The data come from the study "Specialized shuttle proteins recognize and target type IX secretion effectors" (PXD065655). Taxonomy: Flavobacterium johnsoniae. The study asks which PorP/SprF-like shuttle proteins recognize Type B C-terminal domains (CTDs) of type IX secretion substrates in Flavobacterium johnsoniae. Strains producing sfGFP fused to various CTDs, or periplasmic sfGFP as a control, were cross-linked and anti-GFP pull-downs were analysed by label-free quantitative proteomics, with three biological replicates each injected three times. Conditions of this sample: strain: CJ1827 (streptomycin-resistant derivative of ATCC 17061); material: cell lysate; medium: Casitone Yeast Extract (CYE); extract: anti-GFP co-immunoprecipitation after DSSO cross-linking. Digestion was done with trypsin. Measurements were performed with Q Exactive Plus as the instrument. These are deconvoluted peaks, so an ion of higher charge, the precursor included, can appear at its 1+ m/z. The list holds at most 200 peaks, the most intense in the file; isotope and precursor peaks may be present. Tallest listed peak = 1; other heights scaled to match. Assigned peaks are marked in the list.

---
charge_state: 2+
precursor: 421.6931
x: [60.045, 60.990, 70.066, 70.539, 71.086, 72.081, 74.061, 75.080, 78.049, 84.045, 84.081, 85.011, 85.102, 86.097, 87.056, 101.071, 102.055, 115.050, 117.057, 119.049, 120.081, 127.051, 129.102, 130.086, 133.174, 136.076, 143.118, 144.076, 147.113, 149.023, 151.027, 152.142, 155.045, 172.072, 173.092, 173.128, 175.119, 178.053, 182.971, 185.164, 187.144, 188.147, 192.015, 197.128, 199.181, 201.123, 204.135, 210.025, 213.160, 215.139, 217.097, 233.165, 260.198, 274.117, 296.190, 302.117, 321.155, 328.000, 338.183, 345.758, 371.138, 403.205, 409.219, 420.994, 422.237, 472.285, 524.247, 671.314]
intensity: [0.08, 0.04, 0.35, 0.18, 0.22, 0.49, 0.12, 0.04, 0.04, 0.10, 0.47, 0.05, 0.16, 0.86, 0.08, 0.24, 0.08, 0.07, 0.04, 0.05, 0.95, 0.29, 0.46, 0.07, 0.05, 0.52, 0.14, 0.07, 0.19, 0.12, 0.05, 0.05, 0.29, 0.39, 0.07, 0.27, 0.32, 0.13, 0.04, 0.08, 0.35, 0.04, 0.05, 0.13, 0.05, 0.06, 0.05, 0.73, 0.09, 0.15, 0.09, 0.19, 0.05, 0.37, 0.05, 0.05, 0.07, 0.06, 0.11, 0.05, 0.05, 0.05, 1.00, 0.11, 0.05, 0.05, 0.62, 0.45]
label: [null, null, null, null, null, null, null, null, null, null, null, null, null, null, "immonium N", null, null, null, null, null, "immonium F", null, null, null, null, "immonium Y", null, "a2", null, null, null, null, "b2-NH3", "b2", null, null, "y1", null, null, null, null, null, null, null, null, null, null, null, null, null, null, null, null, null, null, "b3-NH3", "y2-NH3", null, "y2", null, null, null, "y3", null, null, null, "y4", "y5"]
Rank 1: GNFDAYR
ID confidence: secure
Chemical formula: C37H51N11O12
Matched intensity: 37%
Protein match: Uncharacterized protein (SAMN05444388_101456, A0A1M5GKI6)
Protein positions: 590-596